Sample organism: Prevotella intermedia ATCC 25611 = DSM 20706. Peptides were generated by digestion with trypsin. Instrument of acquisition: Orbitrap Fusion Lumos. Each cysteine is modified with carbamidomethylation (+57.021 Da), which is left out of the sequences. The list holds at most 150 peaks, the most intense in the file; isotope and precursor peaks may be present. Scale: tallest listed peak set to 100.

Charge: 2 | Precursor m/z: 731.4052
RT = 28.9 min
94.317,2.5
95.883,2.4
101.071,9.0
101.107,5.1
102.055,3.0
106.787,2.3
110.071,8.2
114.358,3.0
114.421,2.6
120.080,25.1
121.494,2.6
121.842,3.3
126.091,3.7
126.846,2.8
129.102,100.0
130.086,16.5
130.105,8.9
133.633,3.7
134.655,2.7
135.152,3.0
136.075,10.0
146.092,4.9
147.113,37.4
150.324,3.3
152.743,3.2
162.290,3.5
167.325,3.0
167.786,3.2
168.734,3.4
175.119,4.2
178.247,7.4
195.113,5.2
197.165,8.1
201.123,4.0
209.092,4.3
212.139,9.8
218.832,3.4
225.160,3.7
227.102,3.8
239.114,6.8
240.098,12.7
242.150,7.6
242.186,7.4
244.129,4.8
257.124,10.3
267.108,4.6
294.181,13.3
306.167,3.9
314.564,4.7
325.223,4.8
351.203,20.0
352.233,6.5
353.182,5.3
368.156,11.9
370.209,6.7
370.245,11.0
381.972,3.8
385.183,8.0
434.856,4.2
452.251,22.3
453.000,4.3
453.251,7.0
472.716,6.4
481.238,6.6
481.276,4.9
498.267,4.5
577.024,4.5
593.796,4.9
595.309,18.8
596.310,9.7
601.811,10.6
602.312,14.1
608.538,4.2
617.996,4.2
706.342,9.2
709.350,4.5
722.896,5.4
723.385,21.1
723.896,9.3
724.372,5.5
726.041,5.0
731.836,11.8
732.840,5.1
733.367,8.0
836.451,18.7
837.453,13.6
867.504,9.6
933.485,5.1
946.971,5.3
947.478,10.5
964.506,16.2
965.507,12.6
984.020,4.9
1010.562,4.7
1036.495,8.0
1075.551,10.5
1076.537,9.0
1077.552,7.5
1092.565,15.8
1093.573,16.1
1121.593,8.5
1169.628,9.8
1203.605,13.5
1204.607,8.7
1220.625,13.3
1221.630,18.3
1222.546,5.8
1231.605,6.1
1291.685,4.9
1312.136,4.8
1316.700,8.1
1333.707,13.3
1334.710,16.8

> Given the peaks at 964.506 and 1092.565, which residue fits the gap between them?
The peaks are 128.059 apart, matching glutamine (Q) with residue mass 128.059.

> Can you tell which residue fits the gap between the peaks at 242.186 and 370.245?
Spacing 128.059 -> glutamine (Q), residue mass 128.059.

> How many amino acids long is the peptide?
Number of residues: 12.

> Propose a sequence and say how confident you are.
KLQQQLQE(+14.02)TGFK, 90%

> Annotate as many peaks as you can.
mz,ion
129.102,y1-H2O
147.113,y1
120.080,Imm-F
452.251,y4
351.203,y3
595.309,y5
836.451,y7
1221.630,y10 iso1
1334.710,y11 iso1
130.086,y1-NH3
964.506,y8
1093.573,y9 iso1
1092.565,y9
602.312,y10-H2O^2+ iso1
837.453,y7 iso1
1203.605,y10-NH3
294.181,y2
1220.625,y10
1333.707,y11
965.507,y8 iso1
370.245,b3
601.811,y10-H2O^2+
947.478,y8-NH3
1075.551,y9-NH3
257.124,internal QQ
596.310,y5 iso1
867.504,b7
706.342,y6-NH3
101.071,Imm-Q
130.105,y1-H2O iso1
1204.607,y10-NH3 iso1
385.183,internal QQQ
242.150,internal LQ
242.186,b2
453.251,y4 iso1
370.209,internal LQQ
352.233,b3-H2O
722.896,p-NH3^2+
353.182,y6-H2O^2+
101.107,a1
481.276,b4-NH3
1010.562,b8
498.267,internal LQQQ
225.160,b2-NH3

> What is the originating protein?
Phosphonate ABC transporter phosphate-binding periplasmic component (CTI18_05415, A0A1P8JM30), residues 104 to 115; the same sequence is also encoded elsewhere (other genes: 4).

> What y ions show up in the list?
y1, y2, y3, y4, y5, y7, y8, y9, y10 and y11.

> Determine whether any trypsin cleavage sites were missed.
It contains 1, located after K1.